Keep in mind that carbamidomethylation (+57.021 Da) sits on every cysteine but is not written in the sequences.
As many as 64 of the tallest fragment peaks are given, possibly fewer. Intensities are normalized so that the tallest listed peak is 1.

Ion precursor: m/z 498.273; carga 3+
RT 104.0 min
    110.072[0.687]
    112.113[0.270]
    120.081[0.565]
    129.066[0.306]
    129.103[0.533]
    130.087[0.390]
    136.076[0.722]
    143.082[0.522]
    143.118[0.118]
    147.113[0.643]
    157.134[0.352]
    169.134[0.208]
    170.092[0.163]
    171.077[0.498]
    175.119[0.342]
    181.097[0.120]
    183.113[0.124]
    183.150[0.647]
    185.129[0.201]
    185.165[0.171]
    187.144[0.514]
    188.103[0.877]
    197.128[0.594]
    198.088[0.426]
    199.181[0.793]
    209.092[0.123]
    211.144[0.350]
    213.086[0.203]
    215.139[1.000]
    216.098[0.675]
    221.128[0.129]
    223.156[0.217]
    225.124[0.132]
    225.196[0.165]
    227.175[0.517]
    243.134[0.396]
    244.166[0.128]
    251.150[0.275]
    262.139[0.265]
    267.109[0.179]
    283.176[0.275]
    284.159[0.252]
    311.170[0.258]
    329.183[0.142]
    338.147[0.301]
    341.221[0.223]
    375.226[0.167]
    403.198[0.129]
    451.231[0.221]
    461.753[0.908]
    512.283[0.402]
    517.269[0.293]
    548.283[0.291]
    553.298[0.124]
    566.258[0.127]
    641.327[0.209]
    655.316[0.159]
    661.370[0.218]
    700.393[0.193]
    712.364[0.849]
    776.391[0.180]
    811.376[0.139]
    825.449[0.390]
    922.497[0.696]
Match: NTILEPLAEHIDK [99%]
Modifications: none; Theoretical neutral mass: 1491.7933 Da; Intensity explained: 44%; Neutral mass: 1491.797 Da; Residues the ladder does not order: N1-T2, L4-E5
What each peak is:
ion	m/z
y1	147.113
y2	262.139
y3	375.226
y4	512.283
y5	641.327
y6	712.364
y7	825.449
y8	922.497
y8 2+	461.753
b2	216.098
b3	329.183
y1-H2O	129.103
y1-NH3	130.087
y9-H2O 2+	517.269
b2-H2O	198.088
b3-H2O	311.170
b5-H2O	553.298
a2	188.103
internal-AEH	338.147
internal-LAEH	451.231
internal-PLAEH	548.283
internal-PLAEHI	661.370
immonium H	110.072

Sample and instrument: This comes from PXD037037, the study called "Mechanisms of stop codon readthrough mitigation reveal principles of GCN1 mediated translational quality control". Species in the dataset: Caenorhabditis elegans and Homo sapiens. The sample was digested using trypsin. The instrument in this experiment was Q Exactive HF; ions were fragmented by HCD.